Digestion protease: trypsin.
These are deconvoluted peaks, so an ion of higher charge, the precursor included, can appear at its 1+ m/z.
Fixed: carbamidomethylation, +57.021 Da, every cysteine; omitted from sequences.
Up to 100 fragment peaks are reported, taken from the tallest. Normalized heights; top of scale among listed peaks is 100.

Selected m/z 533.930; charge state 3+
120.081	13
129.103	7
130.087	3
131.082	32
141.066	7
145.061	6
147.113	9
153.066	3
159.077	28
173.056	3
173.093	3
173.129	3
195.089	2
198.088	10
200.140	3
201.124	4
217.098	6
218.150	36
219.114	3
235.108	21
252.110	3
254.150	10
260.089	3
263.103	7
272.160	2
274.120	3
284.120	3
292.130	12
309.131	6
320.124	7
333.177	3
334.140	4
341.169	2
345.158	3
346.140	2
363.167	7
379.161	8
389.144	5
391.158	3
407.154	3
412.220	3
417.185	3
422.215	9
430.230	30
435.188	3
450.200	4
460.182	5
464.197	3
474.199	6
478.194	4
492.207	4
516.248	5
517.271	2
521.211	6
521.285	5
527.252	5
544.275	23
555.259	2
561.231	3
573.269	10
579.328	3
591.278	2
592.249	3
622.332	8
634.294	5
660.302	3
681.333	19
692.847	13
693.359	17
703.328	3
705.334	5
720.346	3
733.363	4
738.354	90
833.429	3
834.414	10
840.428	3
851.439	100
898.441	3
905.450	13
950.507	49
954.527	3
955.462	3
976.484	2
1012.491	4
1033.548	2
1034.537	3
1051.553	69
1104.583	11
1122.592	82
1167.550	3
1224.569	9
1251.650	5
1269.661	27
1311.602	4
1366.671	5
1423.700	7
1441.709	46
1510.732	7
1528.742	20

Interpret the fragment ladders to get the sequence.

Given a precursor m/z of 533.930 and a charge of 3+, the neutral mass equals 1598.768 Da.

y series, read from the C-terminus, starting from water plus a proton (19.018):
y1 147.113: +128.095 = K
y2 218.150: +71.037 = A
y3 333.177: +115.027 = D
y4 430.230: +97.053 = P
y5 544.275: +114.045 = N
y6 681.333: +137.058 = H
y7 738.354: +57.021 = G
y8 851.439: +113.085 = L/I
y9 950.507: +99.068 = V
y10 1051.553: +101.046 = T
y11 1122.592: +71.039 = A
y12 1269.661: +147.069 = F
y14 1441.709: +172.048 = a gap that may be D + G (this step gives no order)
y15 1528.742: +87.033 = S
Delta mass, final y ion to intact peptide (MH+): 71.03 = A

The b ladder begins at 1.007 (a proton) and is read from the N-terminus:
b2 159.077: +158.070 = a gap that may be A + S, or G + T (this step gives no order)
b(n) 478.194: +319.117 = residues left unassigned

What the steps support is AS{172.048}FATVLGHNPDAK; they leave the rest open. L is written for L/I.

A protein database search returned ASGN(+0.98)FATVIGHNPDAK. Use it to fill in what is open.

Gap 172.048 -> GN(+0.98) (172.048)
The whole peptide comes to 1598.769 Da, against 1598.768 measured.

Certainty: very strong, 98%
Fragment matches:
* 120.08 = imm F
* 129.10 = y1-H2O
* 130.09 = y1-NH3
* 131.08 = a2
* 141.07 = b2-H2O
* 145.06 = int SG
* 147.11 = y1
* 159.08 = b2
* 173.06 = int GN(+0.98)
* 173.09 = int AT
* 195.09 = int GH
* 198.09 = b3-H2O
* 200.14 = y2-H2O
* 201.12 = y2-NH3
* 218.15 = y2
* 219.11 = int FA
* 235.11 = int N(+0.98)F-CO
* 252.11 = int HN
* 254.15 = int ATV-H2O
* 260.09 = int SGN(+0.98)
* 263.10 = int N(+0.98)F
* 272.16 = int ATV
* 309.13 = int GHN
* 320.12 = int GN(+0.98)F
* 333.18 = y3
* 334.14 = int N(+0.98)FA
* 341.17 = y6 2+
* 407.15 = int SGN(+0.98)F
* 412.22 = y4-H2O
* 422.22 = int IGHN
* 430.23 = y4
* 435.19 = int N(+0.98)FAT
* 450.20 = a5
* 460.18 = b5-H2O
* 478.19 = b5
* 517.27 = y10-H2O 2+
* 527.25 = y5-NH3
* 544.28 = y5
* 681.33 = y6
* 692.85 = y13 2+
* 720.35 = y7-H2O
* 738.35 = y7
* 833.43 = y8-H2O
* 834.41 = y8-NH3
* 851.44 = y8
* 950.51 = y9
* 1033.55 = y10-H2O
* 1034.54 = y10-NH3
* 1051.55 = y10
* 1104.58 = y11-H2O
* 1122.59 = y11
* 1251.65 = y12-H2O
* 1269.66 = y12
* 1366.67 = y13-H2O
* 1423.70 = y14-H2O
* 1441.71 = y14
* 1510.73 = y15-H2O
* 1528.74 = y15